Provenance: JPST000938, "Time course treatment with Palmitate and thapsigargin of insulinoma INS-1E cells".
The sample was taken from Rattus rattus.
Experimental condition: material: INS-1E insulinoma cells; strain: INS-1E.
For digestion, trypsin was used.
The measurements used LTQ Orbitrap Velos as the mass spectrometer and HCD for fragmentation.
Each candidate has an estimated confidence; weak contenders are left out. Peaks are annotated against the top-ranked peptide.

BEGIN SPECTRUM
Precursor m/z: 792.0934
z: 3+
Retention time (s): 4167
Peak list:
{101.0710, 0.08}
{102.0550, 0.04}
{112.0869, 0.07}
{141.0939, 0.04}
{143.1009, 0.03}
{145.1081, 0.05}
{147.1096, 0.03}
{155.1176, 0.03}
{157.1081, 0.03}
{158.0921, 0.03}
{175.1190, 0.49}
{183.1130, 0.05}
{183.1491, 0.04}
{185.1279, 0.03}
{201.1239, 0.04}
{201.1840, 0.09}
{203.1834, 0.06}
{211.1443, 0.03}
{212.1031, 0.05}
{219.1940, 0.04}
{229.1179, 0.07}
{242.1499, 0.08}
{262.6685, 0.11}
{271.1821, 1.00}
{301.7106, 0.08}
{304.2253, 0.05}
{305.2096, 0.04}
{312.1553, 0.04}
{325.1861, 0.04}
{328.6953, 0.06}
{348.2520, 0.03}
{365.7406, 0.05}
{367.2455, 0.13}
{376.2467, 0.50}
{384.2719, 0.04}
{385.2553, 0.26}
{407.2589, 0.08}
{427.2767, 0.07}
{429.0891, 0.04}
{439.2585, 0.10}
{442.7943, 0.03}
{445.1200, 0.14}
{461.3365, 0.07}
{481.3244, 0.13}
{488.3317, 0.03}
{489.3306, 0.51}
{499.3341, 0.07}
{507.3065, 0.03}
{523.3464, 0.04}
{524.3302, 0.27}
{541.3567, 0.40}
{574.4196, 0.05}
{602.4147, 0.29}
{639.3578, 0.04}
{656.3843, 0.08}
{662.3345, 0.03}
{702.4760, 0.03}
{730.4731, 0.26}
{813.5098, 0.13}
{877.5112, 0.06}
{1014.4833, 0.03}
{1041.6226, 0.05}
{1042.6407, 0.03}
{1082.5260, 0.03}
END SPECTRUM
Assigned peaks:
mz,ion
175.1190,y1 +R
541.3567,y4 +PLR
271.1821,y4^2+
656.3843,y5 +D
328.6953,y5^2+
376.2467,b1 +(itraq8)-A
489.3306,b2 +L
602.4147,b3 +L
730.4731,b4 +Q
877.5112,b5 +M(ox)
157.1081,y1-H2O
158.0921,y1-NH3
427.2767,y3-NH3
523.3464,y4-H2O
524.3302,y4-NH3
262.6685,y4-NH3^2+
639.3578,y5-NH3
1082.5260,y10-NH3
813.5098,b5-CH4SO
1041.6226,b7-CH4SO
348.2520,a1
461.3365,a2
574.4196,a3
702.4760,a4
183.1491,int(PL-CO)
201.1239,int(VE-CO)
211.1443,int(PL)
229.1179,int(VE)
242.1499,int(LQ)
367.2455,int(PLR)
101.0710,imm(Q)
102.0550,imm(E)
112.0869,imm(R-NH3)
305.2096,intact tag
1042.6407,b7-CH4SO 13C
Best candidate: (itraq8)-ALLQM(ox)VEVAGAAEDDPLRR
How sure: probable
Mods: an iTRAQ 8-plex tag on the N-terminus and oxidation on M5; Matched intensity: 75%; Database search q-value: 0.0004; From protein: Anion exchange protein 2 (Slc4a2, P23347)